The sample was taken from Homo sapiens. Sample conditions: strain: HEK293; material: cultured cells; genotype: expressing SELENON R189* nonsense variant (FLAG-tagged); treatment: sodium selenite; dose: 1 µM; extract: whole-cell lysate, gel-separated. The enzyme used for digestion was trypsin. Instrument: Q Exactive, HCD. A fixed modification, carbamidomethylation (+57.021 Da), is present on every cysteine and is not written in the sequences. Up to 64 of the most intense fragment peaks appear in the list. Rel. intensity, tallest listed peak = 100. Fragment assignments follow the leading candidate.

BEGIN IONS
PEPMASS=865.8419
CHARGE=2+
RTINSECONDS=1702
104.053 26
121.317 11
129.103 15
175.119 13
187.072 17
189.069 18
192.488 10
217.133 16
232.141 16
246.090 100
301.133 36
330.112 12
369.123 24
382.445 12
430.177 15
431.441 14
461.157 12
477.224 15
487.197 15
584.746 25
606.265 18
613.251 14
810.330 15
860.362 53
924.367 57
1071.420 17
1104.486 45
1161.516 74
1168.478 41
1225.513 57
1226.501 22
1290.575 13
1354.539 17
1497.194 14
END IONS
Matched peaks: {"175.12": "y1", "232.14": "y2", "477.22": "y4", "606.27": "y5", "810.33": "y7", "924.37": "y9", "1071.42": "y10", "1168.48": "y11", "584.75": "y11 2+", "1225.51": "y12", "613.25": "y12 2+", "1354.54": "y13", "189.07": "b2", "246.09": "b3", "860.36": "y9-CH4SO", "1104.49": "y11-CH4SO", "1161.52": "y12-CH4SO", "187.07": "int(EG)", "104.05": "M immonium"}
Peptide: MGGMEGPFGGGM(+15.99)ENMGR
Conf.: 0.99
Chemical formula: C68H107N21O24S4
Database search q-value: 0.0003
Observed mass: 1729.669 Da
Residues whose order the peaks leave open: M1-G2, G11-M12, N14-M15